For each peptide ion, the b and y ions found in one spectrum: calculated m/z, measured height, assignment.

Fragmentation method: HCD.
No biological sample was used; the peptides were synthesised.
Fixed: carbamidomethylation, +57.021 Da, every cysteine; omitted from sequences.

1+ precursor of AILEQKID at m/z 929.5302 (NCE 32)
185.128 67 b2
247.129 4 y2
298.213 77 b3
375.224 76 y3
427.255 65 b4
503.282 28 y4
555.314 37 b5
632.325 18 y5
683.409 24 b6
745.409 13 y6
796.493 100 b7

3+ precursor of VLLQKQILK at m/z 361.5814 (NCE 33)
147.113 100 y1
187.144 3 y3^2
213.160 28 b2
260.197 53 y2
315.221 4 y5^2
373.281 35 y3
435.792 17 y7^2
454.302 5 b4
492.334 3 y8^2
501.340 38 y4
629.434 81 y5
757.493 46 y6
870.577 16 y7

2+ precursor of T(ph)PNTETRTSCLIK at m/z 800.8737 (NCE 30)
147.113 19 y1
260.197 12 y2
373.281 2 y3
533.312 2 y4
604.819 5 y10^2
620.344 1 y5
661.840 20 y11^2
710.367 100 y12^2
978.540 5 y8
1107.583 3 y9
1208.630 11 y10
1322.673 2 y11
1454.635 1 b12

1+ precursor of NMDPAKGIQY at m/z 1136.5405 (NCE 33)
246.091 25 b2
310.140 7 y2
361.118 30 b3
423.224 4 y3
458.170 10 b4
529.208 15 b5
608.340 57 y5
657.302 7 b6
679.377 9 y6
714.324 49 b7
776.430 100 y7
827.408 39 b8
891.457 8 y8
955.467 12 b9
1022.498 4 y9

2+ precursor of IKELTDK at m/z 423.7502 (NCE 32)
147.113 24 y1
242.186 9 b2
262.140 25 y2
363.187 39 y3
367.208 34 y6^2
371.229 12 b3
476.271 28 y4
605.314 100 y5
700.388 2 b6
733.409 69 y6

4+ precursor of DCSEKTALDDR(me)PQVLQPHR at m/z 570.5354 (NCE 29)
175.119 11 y1
205.119 20 y3^2
276.065 13 b2
325.690 3 y5^2
409.231 100 y3
420.570 7 y10^3
510.900 13 b13^3
537.289 28 y4
543.923 3 b14^3
572.839 3 y9^2
596.667 4 y15^3
630.352 15 y10^2
650.373 11 y5
668.692 39 y17^3
687.865 41 y11^2
721.282 3 b6
744.408 25 y12^2
765.846 36 b13^2
779.926 11 y13^2
792.319 13 b7
815.380 50 b14^2
830.450 22 y14^2
871.923 32 b15^2
1020.430 5 b9

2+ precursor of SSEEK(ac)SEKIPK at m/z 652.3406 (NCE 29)
147.113 9 y1
175.071 4 b2
244.166 100 y2
304.114 3 b3
357.250 9 y3
433.157 5 b4
485.345 8 y4
500.787 8 y8^2
565.309 16 y9^2
603.262 8 b5
608.825 13 y10^2
614.387 5 y5
690.294 3 b6
701.419 21 y6
819.337 7 b7
871.525 15 y7
947.432 12 b8
1000.567 11 y8
1060.516 64 b9
1129.610 5 y9

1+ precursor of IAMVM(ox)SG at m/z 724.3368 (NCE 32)
185.128 66 b2
310.107 93 y3
316.169 100 b3
409.175 24 y4
415.237 27 b4
540.216 11 y5
562.273 8 b5

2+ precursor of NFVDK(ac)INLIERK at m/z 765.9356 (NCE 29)
147.113 3 y1
262.119 69 b2
303.214 15 y2
361.187 40 b3
432.257 19 y3
476.214 7 b4
528.332 19 y8^2
545.341 20 y4
585.846 24 y9^2
635.380 68 y10^2
646.320 14 b5
658.425 13 y5
708.914 25 y11^2
759.404 8 b6
772.468 59 y6
873.446 4 b7
885.552 51 y7
986.531 7 b8
1055.657 36 y8
1170.684 100 y9
1269.753 61 y10

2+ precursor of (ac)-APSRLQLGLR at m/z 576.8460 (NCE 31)
175.119 100 y1
345.224 17 y3
454.241 26 b4
458.309 18 y4
520.322 55 y9^2
567.325 8 b5
586.367 25 y5
695.383 19 b6
699.451 43 y6
808.468 25 b7
865.489 40 b8
978.573 71 b9

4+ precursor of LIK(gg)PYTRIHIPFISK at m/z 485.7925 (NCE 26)
147.113 2 y1
227.175 7 b2
234.145 5 y2
235.160 1 b3^2
296.179 76 y5^2
347.229 6 y3
352.721 3 y6^2
412.912 10 b9^3
450.607 8 b10^3
469.313 8 b3
482.958 1 b11^3
491.286 8 y12^3
494.297 10 y4
531.980 1 b12^3
550.335 2 b8^2
571.998 69 y13^3
591.350 69 y5
606.367 3 y10^2
609.693 17 y14^3
618.864 100 b9^2
675.406 26 b10^2
687.898 3 y11^2
704.434 1 y6
736.425 14 y12^2
797.467 4 b12^2
1099.662 2 b8

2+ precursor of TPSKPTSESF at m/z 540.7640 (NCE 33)
166.086 100 y1
199.108 35 b2
253.118 85 y2
286.140 7 b3
350.187 5 b7^2
414.235 20 b4
414.709 5 b8^2
458.225 11 b9^2
490.240 66 y9^2
511.287 3 b5
667.293 32 y6
699.367 14 b7
795.388 10 y7
828.410 32 b8
882.420 39 y8
915.442 23 b9
979.473 13 y9

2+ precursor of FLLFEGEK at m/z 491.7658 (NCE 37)
147.113 39 y1
261.160 67 b2
276.155 15 y2
333.177 94 y3
462.219 61 y4
609.288 84 y5
722.372 100 y6
835.456 22 y7